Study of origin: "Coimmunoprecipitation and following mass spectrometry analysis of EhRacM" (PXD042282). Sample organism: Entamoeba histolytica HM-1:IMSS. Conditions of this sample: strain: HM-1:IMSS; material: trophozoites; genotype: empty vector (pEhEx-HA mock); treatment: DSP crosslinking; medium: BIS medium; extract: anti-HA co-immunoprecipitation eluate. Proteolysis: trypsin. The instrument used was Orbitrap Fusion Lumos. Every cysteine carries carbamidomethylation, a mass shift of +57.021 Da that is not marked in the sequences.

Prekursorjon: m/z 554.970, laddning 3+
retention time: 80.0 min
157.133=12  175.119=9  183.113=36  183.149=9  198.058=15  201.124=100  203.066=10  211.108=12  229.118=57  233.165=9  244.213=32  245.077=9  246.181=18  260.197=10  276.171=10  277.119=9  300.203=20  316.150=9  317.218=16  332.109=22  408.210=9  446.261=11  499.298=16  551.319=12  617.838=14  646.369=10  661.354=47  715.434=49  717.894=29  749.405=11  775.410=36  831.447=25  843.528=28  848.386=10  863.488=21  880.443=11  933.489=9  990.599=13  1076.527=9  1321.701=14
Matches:
1) LDISDEFKGVIEAVK (99%)
Modifications: none; Formula: C75H123N17O25; Monoisotopic mass: 1661.8876 Da; Bonds covered: 10 of 14; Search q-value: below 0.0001; Observed mass: 1661.888 Da
Annotated peaks: y2 (246.181), y3 (317.218), y4 (446.261), y7 (715.434), y8 (843.528), y9 (990.599), y11++ (617.838), y12 (1321.701), y12++ (661.354), y13++ (717.894), y14++ (775.410), b2 (229.118), y10-H2O++ (551.319), b2-H2O (211.108), a2 (201.124), internal SD (203.066), internal DE (245.077), internal FK (276.171), internal EF (277.119), internal DIS (316.150), internal SDE (332.109)